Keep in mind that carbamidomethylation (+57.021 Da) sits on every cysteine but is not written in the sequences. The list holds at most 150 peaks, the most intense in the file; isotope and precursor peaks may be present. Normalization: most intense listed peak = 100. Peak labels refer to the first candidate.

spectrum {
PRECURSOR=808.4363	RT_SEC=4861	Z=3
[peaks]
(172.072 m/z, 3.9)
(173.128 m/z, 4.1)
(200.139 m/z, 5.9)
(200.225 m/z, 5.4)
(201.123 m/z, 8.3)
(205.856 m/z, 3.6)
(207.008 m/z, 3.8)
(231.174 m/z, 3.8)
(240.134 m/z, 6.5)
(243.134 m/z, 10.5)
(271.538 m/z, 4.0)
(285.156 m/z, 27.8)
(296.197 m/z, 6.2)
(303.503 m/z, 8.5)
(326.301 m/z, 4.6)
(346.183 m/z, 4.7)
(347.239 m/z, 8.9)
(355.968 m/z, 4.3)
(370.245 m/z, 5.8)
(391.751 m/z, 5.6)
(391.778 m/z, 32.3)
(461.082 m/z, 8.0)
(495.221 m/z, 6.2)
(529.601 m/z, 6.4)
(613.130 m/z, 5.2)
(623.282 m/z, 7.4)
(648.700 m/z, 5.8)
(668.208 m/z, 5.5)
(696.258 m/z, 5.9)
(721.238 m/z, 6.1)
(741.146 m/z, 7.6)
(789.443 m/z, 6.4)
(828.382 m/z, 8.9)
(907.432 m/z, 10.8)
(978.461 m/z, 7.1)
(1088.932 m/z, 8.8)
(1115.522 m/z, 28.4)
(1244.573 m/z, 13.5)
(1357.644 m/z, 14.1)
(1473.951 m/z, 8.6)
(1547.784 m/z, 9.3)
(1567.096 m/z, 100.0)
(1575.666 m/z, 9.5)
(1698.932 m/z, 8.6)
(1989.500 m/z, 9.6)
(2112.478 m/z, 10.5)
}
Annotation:
- 495.221: y_4
- 623.282: y_5
- 907.432: y_8
- 978.461: y_9
- 1115.522: y_10
- 1244.573: y_11
- 1357.644: y_12
- 285.156: b_3
Interpretation: IGNLELVTLLLEHAANVQCSTK
Est. probability: 90%
Modified residues: only the fixed ones
Elemental formula: C105H179N29O34S
Calculated monoisotopic mass: 2422.2890 Da
Explained intensity: 24%
Backbone bonds with an ion: 8 of 21
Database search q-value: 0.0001
Order not fixed by the main ion series: I1-N3, L4-L10, A15-V17, C19-K22

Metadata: Organism(s): Schistosoma mansoni. Recorded for this sample: material: esophageal fragment; time: adult, 45 days after mouse infection. Proteins were proteolysed with trypsin.